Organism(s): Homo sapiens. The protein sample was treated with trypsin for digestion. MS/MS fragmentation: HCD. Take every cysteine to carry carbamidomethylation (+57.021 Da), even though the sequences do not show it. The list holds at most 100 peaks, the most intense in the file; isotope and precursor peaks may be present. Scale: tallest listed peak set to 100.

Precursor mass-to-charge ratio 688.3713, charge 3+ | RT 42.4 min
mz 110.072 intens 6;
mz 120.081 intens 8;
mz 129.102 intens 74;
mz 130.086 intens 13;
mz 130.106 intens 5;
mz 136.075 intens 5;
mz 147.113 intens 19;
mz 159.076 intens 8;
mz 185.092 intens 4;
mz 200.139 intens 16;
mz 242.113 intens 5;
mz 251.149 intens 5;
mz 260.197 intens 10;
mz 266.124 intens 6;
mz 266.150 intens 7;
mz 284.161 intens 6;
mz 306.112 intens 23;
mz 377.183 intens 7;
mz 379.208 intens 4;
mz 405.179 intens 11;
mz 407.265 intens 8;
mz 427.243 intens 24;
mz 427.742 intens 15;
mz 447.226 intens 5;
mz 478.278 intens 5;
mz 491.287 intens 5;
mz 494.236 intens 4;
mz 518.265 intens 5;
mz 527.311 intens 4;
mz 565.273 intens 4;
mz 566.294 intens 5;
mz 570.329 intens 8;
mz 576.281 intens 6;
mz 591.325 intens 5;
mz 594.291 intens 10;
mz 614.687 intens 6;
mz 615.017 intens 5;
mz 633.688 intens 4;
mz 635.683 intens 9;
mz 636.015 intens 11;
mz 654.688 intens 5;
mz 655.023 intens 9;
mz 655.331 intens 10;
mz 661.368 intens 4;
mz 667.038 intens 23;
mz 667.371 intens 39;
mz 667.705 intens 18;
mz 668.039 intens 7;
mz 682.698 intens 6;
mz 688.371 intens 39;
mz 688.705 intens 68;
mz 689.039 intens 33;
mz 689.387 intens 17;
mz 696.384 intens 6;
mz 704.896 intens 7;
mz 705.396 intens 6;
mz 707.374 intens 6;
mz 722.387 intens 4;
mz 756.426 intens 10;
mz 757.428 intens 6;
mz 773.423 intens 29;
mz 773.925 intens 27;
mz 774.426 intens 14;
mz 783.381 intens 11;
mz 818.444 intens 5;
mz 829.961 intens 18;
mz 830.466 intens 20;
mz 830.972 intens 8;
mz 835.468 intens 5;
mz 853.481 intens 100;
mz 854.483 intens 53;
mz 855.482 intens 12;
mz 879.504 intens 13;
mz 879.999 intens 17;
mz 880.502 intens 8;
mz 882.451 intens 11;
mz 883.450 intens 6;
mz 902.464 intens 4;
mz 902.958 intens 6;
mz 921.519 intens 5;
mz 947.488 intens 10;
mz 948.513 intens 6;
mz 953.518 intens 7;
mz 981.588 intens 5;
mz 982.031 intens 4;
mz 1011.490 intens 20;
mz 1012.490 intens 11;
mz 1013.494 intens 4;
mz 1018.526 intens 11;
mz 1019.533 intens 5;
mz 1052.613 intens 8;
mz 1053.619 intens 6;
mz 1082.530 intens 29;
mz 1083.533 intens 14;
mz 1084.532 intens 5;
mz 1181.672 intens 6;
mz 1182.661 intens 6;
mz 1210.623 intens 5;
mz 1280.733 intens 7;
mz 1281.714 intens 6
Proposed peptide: TGM(ox)VIHQVEAKPSVYFIK
Certainty: high
Calculated mass: 2062.0921 Da
Precursor error: -0.0 ppm
Share of listed intensity explained: 91%
Observed mass: 2062.092 Da
Residues whose order the peaks leave open: S13-V14
Identified fragments:
853.481 y7
129.102 y1-H2O
688.705 parent 3+ isotope
854.483 y7 isotope
688.371 parent 3+
667.371 parent-CH4SO 3+ isotope
689.039 parent 3+ 2nd isotope
1082.530 b10
773.423 y13 2+
773.925 y13 2+ isotope
427.243 y7 2+
306.112 b3
667.038 parent-CH4SO 3+
1011.490 b9
830.466 y14 2+ isotope
147.113 y1
667.705 parent-CH4SO 3+ 2nd isotope
829.961 y14 2+
879.999 y15 2+ isotope
200.139 internal AK
427.742 y7 2+ isotope
774.426 y13 2+ 2nd isotope
1083.533 b10 isotope
130.086 y1-NH3
879.504 y15 2+
855.482 y7 2nd isotope
405.179 b4
783.381 b7
1012.490 b9 isotope
636.015 y16 3+ isotope
1018.526 b10-CH4SO
882.451 b8
947.488 b9-CH4SO
655.331 b6
260.197 y2
756.426 y6
594.291 internal PSVYF
635.683 y16 3+
655.023 y17 3+ isotope
1052.613 y9
570.329 y4
880.502 y15 2+ 2nd isotope
159.076 b2
830.972 y14 2+ 2nd isotope
120.081 immonium F
407.265 y3
1280.733 y11
704.896 y12 2+
668.039 parent-CH4SO 3+ 3rd isotope
266.150 internal PSV-H2O
377.183 a4
707.374 internal PSVYFI
757.428 y6 isotope
883.450 b8 isotope
284.161 internal PSV
682.698 parent-NH3 3+
902.958 b16 2+ isotope
266.124 internal HQ
1053.619 y9 isotope
705.396 y12 2+ isotope
110.072 immonium H
696.384 y12-NH3 2+
242.113 b3-CH4SO
491.287 y8 2+
478.278 internal VIHQ
518.265 b5
251.149 internal IH
447.226 internal PSVY
1210.623 b11
1019.533 b10-CH4SO isotope
130.106 y1-H2O isotope
591.325 y10 2+
136.075 immonium Y
1084.532 b10 2nd isotope
835.468 y7-H2O
654.688 y17 3+
902.464 b16 2+
379.208 internal IHQ
494.236 internal HQVE
1013.494 b9 2nd isotope
185.092 internal PS